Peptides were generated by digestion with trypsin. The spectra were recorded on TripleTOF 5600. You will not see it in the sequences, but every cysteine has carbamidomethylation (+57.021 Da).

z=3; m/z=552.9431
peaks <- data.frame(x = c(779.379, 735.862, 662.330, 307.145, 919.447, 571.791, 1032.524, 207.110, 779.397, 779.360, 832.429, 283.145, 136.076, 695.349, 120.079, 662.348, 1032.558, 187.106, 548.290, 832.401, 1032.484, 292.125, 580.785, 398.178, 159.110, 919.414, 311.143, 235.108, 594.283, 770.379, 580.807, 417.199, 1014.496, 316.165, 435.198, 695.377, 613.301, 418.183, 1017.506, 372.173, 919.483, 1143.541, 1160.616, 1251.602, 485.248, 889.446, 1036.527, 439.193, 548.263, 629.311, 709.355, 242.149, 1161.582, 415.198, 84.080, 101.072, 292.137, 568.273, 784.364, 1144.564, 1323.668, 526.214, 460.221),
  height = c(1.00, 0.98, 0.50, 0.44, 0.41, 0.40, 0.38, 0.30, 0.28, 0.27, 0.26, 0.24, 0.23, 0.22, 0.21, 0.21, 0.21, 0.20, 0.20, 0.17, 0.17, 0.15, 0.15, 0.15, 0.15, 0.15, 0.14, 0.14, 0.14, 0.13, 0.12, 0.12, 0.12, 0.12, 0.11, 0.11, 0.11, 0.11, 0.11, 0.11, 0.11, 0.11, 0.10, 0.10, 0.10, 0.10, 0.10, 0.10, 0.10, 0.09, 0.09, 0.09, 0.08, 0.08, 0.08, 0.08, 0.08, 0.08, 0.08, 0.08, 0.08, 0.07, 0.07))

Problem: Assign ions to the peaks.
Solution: 307.145 y2 +CK; 435.198 y3 +Q; 548.290 y4 +L; 695.349 y5 +F; 832.401 y6 +H; 919.447 y7 +S; 460.221 y7++; 1032.524 y8 +L; 580.807 y9++ +Q; 1323.668 y10 +Y; 662.330 y10++; 735.862 y11++ +F; 779.379 y12++ +S; 187.106 b2 +VS; 418.183 y3-NH3; 1143.541 y9-NH3; 571.791 y9-H2O++; 770.379 y12-H2O++; 316.165 b3-H2O; 159.110 a2; 207.110 internal SF-CO; 235.108 internal SF; 242.149 internal QL; 485.248 internal LSHF; 84.080 immonium K-NH3; 101.072 immonium Q; 120.079 immonium F; 136.076 immonium Y

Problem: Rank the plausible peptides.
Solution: VSFYQLSHFLQCK (confidence 0.99)